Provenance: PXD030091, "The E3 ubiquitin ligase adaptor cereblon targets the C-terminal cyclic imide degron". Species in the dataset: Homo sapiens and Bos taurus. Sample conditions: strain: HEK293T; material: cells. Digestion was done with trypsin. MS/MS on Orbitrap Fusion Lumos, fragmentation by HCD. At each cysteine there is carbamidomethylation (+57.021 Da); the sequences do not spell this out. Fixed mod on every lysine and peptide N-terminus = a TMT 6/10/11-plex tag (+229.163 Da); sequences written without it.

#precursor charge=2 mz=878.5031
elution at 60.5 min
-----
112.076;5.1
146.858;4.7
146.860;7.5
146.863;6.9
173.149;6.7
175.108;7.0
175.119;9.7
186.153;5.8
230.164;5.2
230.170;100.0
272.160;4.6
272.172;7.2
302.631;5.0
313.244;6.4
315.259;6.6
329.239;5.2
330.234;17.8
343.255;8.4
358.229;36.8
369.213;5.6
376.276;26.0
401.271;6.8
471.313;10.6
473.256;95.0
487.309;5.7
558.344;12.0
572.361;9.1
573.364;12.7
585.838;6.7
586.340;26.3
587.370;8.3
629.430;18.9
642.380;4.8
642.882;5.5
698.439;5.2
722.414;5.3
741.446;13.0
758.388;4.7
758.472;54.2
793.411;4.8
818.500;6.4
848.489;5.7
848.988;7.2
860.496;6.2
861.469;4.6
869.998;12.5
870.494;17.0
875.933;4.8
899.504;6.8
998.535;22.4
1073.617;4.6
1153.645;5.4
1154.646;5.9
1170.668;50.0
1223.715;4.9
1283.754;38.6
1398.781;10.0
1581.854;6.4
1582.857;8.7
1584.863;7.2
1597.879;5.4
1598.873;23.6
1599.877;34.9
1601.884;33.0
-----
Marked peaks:
  175.119 y1
  272.172 y2
  629.430 y3
  758.472 y4
  1073.617 y7
  1170.668 y8
  585.838 y8^2+
  1283.754 y9
  642.380 y9^2+
  1398.781 y10
  358.229 b1
  473.256 b2
  586.340 b3
  998.535 b7
  741.446 y4-17
  1153.645 y8-17
  330.234 a1
  558.344 a3
  869.998 prec-17^2+
  487.309 internal EK
  899.504 internal PSLDEK
  230.170 tag ion
  642.882 y9^2+ isotope
  870.494 prec-17^2+ isotope
  1154.646 y8-17 isotope
Call: QDLPSLDEKPR
ID confidence: 0.99
Theoretical neutral mass: 1754.9932 Da; Precursor mass error: -0.9 ppm; Bonds covered: 8 of 10; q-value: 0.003; Order not fixed by the main ion series: S5-D7